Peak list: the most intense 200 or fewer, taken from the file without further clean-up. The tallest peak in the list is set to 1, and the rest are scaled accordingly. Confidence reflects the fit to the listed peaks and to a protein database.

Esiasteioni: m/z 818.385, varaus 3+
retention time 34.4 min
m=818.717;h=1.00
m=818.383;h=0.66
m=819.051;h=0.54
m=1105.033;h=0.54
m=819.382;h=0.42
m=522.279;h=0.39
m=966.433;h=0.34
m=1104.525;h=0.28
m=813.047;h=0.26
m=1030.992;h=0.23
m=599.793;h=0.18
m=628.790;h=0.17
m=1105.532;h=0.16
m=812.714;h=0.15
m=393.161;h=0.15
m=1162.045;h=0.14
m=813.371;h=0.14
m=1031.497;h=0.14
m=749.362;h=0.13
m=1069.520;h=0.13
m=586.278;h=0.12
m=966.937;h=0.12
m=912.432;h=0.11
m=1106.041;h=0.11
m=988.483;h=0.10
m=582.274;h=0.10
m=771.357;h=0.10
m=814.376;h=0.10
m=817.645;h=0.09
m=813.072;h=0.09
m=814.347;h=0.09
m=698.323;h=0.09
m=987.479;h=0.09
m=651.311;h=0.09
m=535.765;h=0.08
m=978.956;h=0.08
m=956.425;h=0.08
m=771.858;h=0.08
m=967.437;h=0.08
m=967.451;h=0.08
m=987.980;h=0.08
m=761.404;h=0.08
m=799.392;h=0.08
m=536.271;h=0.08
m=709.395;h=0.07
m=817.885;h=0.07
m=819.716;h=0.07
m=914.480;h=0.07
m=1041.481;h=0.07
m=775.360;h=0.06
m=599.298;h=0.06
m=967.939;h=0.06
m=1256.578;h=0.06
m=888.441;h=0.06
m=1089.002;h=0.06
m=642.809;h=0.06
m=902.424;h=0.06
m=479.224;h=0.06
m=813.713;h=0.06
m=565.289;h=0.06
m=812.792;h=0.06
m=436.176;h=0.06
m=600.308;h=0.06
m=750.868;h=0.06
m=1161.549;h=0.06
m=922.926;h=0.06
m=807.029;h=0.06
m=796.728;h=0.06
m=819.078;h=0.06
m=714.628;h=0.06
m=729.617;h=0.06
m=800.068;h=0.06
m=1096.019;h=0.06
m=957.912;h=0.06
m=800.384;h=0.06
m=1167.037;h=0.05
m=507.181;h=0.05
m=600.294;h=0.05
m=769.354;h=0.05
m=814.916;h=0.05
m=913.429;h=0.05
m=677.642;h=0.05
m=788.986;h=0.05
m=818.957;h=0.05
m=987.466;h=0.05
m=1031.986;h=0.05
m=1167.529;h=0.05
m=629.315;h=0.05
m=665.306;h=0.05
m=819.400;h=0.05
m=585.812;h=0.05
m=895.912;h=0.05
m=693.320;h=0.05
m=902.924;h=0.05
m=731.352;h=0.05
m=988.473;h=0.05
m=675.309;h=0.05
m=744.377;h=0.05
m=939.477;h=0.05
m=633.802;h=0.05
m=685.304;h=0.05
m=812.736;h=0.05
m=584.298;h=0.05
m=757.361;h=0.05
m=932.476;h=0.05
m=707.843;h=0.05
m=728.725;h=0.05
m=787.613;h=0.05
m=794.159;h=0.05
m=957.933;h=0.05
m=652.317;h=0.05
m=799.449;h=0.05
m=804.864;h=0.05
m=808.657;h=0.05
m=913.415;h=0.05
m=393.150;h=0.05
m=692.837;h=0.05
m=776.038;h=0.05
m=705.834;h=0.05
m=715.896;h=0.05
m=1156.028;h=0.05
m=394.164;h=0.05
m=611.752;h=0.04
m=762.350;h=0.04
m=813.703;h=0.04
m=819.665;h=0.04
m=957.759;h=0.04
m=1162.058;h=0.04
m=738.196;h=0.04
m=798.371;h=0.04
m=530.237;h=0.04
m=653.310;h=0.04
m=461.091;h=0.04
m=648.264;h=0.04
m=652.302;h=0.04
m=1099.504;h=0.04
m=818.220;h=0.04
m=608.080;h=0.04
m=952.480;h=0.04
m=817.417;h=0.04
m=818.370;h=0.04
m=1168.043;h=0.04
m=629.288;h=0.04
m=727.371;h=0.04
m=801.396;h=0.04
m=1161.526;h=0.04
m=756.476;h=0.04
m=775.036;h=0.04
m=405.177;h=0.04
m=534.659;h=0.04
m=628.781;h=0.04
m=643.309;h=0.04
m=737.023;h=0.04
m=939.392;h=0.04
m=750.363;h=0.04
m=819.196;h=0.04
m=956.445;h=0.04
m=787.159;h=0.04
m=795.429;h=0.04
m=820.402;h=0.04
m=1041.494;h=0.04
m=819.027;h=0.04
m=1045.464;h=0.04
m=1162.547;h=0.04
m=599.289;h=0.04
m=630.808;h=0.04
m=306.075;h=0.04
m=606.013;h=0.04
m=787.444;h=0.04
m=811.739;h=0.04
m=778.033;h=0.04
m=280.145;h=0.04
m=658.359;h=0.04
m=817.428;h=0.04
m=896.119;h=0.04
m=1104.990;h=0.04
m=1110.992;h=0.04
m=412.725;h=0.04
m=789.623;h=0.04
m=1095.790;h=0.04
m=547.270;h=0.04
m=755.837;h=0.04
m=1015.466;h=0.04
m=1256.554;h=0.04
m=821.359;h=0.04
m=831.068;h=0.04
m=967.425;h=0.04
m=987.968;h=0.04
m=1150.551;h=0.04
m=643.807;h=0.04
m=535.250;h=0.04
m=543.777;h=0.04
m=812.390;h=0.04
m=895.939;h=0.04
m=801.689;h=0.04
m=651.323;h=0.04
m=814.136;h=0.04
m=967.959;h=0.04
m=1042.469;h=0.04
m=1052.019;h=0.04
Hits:
1. MNFSGKYQLQSQENFEPFMK | near certain, 99%
Elemental formula: C110H161N27O33S2; Calculated monoisotopic mass: 2452.1192 Da; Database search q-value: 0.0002; Source protein: Fatty acid-binding protein, liver (Fabp1, P12710); Species: Mus musculus; Measured neutral mass: 2452.133 Da; Order not shown by the fragments: G5-K6, P17-K20
Peaks accounted for: 522.28 y4 | 651.31 y5 | 798.37 y6 | 912.43 y7 | 1041.48 y8 | 1256.58 y10 | 628.79 y10^2 | 749.36 y12^2 | 813.37 y13^2 | 987.48 y16^2 | 1030.99 y17^2 | 1104.53 y18^2 | 1161.55 y19^2 | 393.16 b3 | 665.31 b6 | 956.43 b8 | 1069.52 b9 | 599.30 b10^2 | 642.81 b11^2 | 771.36 b13^2 | 966.43 b16^2 | 804.86 y13-17^2 | 978.96 y16-17^2 | 1096.02 y18-17^2 | 939.39 b8-17 | 633.80 b11-18^2 | 698.32 b12-17^2 | 762.35 b13-18^2 | 957.91 b16-17^2 | 812.39 parent-18^3 | 812.71 parent-17^3 | 818.38 parent^3 | 394.16 b3 iso1 | 629.29 y10^2 iso1 | 643.31 b11^2 iso1 | 643.81 b11^2 iso2 | 652.32 y5 iso1 | 771.86 b13^2 iso1 | 813.05 parent-17^3 iso1 | 818.72 parent^3 iso1 | 819.05 parent^3 iso2 | 819.38 parent^3 iso3 | 913.43 y7 iso1 | 966.94 b16^2 iso1 | 967.44 b16^2 iso2 | 967.94 b16^2 iso3 | 987.98 y16^2 iso1 | 988.48 y16^2 iso2 | 1031.50 y17^2 iso1 | 1105.03 y18^2 iso1 | 1105.53 y18^2 iso2 | 1106.04 y18^2 iso3 | 1162.05 y19^2 iso1 | 1162.06 y19^2 iso1 | 1162.55 y19^2 iso2

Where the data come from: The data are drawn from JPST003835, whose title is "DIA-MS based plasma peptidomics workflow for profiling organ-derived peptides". Material from Mus musculus was analysed. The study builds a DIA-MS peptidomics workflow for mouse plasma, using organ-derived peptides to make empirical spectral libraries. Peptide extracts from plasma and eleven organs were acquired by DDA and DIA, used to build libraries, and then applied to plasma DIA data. Experimental condition: material: liver; extract: endogenous peptide extract. No protease step here; the peptides were measured undigested. Tandem mass spectra were obtained on timsTOF HT.